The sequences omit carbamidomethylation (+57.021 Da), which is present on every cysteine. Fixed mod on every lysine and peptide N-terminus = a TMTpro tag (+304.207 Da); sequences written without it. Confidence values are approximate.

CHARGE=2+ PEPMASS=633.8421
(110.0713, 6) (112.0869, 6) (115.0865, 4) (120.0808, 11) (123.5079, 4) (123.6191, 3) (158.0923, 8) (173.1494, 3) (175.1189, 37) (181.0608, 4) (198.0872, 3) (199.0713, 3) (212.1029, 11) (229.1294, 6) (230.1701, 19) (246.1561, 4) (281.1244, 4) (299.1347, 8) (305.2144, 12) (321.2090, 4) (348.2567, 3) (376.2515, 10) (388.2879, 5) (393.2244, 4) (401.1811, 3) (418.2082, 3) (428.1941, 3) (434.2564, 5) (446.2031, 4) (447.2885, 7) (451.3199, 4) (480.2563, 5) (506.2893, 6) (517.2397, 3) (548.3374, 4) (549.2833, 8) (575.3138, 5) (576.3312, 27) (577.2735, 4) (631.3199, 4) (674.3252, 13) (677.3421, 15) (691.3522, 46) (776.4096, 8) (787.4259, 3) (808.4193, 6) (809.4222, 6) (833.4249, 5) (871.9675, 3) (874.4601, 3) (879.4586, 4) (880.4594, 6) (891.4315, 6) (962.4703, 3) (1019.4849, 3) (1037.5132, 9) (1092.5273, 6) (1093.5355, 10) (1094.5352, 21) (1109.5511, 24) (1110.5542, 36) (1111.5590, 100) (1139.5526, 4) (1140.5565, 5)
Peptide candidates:
1. AAEPNSFAR, probability 99%
Modified residues: only the fixed ones
Calculated monoisotopic mass: 1265.6689 Da
Error: +0.6 ppm
Share of listed intensity explained: 38%
Source protein: F-box only protein 38 (FBXO38, Q6PIJ6)
Residues: 1113-1121
Organism: Homo sapiens
Measured neutral mass: 1265.670 Da
Fragment matches: 112.0869 immonium R-NH3 | 120.0808 immonium F | 158.0923 y1-NH3 | 175.1189 y1 | 229.1294 y2-NH3 | 246.1561 y2 | 281.1244 internal PNS-H2O | 299.1347 internal PNS | 305.2144 intact tag | 348.2567 a1 | 376.2515 b1 | 393.2244 y3 | 446.2031 internal PNSF | 447.2885 b2 | 480.2563 y4 | 517.2397 internal PNSFA | 548.3374 a3 | 576.3312 b3 | 577.2735 y5-NH3 | 674.3252 y6-NH3 | 691.3522 y6 | 787.4259 b5 | 874.4601 b6 | 891.4315 y8

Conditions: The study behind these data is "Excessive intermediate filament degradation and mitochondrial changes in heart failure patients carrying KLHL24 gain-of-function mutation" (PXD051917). The biological source of the sample is Homo sapiens. Proteins were subjected to digestion with trypsin. MS2 spectra: HCD, acquired on Orbitrap Exploris 480.